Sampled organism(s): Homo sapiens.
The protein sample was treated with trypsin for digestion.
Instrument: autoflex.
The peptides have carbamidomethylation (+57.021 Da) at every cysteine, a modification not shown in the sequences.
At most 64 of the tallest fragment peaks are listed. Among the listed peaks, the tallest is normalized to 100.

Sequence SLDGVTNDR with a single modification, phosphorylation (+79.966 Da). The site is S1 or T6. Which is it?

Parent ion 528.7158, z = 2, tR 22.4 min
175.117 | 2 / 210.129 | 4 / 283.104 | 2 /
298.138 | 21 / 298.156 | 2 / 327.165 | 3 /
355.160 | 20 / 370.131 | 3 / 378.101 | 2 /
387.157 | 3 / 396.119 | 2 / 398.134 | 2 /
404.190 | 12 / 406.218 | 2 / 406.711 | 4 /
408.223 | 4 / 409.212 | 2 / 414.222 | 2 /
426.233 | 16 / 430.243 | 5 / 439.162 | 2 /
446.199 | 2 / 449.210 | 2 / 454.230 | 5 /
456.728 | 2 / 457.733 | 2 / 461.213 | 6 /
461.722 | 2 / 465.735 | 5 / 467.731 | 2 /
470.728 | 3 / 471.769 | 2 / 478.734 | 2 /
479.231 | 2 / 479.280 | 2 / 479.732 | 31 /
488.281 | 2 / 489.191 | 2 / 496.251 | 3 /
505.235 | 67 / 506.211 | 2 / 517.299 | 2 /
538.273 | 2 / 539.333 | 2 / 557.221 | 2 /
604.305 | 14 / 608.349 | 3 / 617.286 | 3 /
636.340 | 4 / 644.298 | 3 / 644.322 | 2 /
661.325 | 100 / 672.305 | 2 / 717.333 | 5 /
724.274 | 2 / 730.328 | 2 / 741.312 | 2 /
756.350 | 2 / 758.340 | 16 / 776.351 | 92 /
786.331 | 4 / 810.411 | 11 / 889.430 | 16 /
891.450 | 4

The position is S1, as in S[Phospho]LDGVTNDR. Take y4 at 505.235, y6 at 661.325 and y7 at 776.351: this evidence fits S1 and not T6.

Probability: 0.99
Fragment assignments:
175.117 y1
298.138 b3-H3PO4
355.160 b4-H3PO4
378.101 b3-H2O
387.157 y3-NH3
396.119 b3
404.190 y3
454.230 b5-H3PO4
479.732 p-H3PO4++
505.235 y4
604.305 y5
644.298 y6-NH3
661.325 y6
758.340 y7-H2O
776.351 y7
889.430 y8